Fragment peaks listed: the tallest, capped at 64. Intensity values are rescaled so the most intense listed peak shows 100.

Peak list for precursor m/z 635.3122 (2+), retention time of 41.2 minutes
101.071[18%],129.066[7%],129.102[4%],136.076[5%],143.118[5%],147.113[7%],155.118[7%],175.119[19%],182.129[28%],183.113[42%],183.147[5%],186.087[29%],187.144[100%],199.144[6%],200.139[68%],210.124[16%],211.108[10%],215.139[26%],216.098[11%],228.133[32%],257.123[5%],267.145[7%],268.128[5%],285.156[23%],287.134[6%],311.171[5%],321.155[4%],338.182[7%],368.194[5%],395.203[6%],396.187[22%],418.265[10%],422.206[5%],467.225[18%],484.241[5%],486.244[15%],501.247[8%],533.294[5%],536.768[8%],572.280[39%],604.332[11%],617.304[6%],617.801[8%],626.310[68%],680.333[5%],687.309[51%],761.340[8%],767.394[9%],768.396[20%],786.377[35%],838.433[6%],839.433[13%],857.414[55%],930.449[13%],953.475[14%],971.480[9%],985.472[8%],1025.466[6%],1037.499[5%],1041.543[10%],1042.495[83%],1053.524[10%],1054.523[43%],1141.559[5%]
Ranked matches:
- QVGQAVDAYYR: 0.99
Calculated mass: 1268.6149 Da; Matched intensity: 57%; Protein match: DNA-directed RNA polymerase subunit beta (rpoB, A0ABX6EIZ4); Measured neutral mass: 1268.610 Da; Stretches of unproven order: none
Assigned peaks:
| m/z | ion |
|---|---|
| 175.12 | y1 |
| 338.18 | y2 |
| 501.25 | y3 |
| 572.28 | y4 |
| 687.31 | y5 |
| 786.38 | y6 |
| 857.41 | y7 |
| 985.47 | y8 |
| 1042.50 | y9 |
| 1141.56 | y10 |
| 228.13 | b2 |
| 285.16 | b3 |
| 321.16 | y2-NH3 |
| 1025.47 | y9-NH3 |
| 210.12 | b2-H2O |
| 211.11 | b2-NH3 |
| 267.15 | b3-H2O |
| 268.13 | b3-NH3 |
| 395.20 | b4-H2O |
| 396.19 | b4-NH3 |
| 467.23 | b5-NH3 |
| 680.33 | b7-H2O |
| 101.07 | a1 |
| 200.14 | a2 |
| 626.31 | precursor-H2O(2+) |
| 186.09 | internal GQ |
| 257.12 | internal GQA |
| 136.08 | imm. Y |

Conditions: This one is from Methylocystis hydrogenophila. Conditions of this sample: strain: SC2; material: cells. Proteins were proteolysed with trypsin. Spectrometer: Q Exactive.